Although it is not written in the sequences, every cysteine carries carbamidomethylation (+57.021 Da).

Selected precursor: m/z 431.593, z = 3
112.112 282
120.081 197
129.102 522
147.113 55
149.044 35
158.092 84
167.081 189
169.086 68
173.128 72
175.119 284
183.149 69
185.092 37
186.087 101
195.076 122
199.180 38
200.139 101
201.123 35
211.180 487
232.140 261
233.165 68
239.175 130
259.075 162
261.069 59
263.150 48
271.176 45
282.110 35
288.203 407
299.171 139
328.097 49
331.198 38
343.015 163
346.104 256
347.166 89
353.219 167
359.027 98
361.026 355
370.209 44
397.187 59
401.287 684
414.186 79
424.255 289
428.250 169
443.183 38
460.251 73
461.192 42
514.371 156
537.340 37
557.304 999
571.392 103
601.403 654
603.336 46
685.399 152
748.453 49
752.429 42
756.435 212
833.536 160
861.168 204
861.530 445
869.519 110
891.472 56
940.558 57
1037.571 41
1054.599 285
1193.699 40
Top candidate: (+26)-VINALAKPIDGR (75%) or anything else (25%)
Labelled peaks: y1 (175.12), y2 (232.14), y3 (347.17), y4 (460.25), y5 (557.30), y6 (685.40), y7 (756.44), y8 (869.52), y9 (940.56), y10 (1054.60), b2 (239.18), b3 (353.22), b4 (424.26), b5 (537.34), y1-NH3 (158.09), y7-NH3(2+) (370.21), y10-NH3 (1037.57), a2 (211.18), int(INA) (299.17)

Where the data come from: Derived from Nicotiana benthamiana. Sample details: material: leaf nuclear fractions and isolated Cajal bodies; extract: fluorescence-activated sorted nuclei and particles, crosslink reversed; method: label-free, Orbitrap Exploris 480, top20 HCD; pooled peak list. The protease used was trypsin. Where isotope peaks gave a fragment's charge, it was converted to its singly charged m/z.